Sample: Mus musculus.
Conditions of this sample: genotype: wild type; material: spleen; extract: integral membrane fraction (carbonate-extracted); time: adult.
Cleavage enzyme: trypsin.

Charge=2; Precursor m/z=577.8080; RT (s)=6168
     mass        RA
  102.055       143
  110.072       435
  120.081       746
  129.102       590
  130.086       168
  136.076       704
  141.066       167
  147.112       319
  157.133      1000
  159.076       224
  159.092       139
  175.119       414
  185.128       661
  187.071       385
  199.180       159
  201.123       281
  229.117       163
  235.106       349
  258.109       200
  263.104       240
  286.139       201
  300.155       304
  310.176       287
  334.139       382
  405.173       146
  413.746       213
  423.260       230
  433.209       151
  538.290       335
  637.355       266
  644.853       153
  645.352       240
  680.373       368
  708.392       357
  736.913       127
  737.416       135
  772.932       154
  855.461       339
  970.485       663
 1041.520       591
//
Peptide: IADFAVDLYK
Match confidence: 99%
Lower-ranked matches: none
PTMs: none; Bond coverage: 9 of 9; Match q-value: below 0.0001; Protein's organism: Mus musculus; Stretches of unproven order: none
Peak annotations: {"immonium F": 120.081, "y1-H2O": 129.102, "y1-NH3": 130.086, "immonium Y": 136.076, "y1": 147.112, "a2": 157.133, "int(AD-CO)": 159.076, "b2": 185.128, "int(AD)": 187.071, "int(DL-CO)": 201.123, "int(DL)": 229.117, "int(DF-CO)": 235.106, "int(DF)": 263.104, "int(AVD)": 286.139, "b3": 300.155, "y2": 310.176, "int(ADF)": 334.139, "y3": 423.260, "int(DFAV)": 433.209, "y4": 538.290, "y5": 637.355, "y6": 708.392, "y7": 855.461, "y8": 970.485, "y9": 1041.520}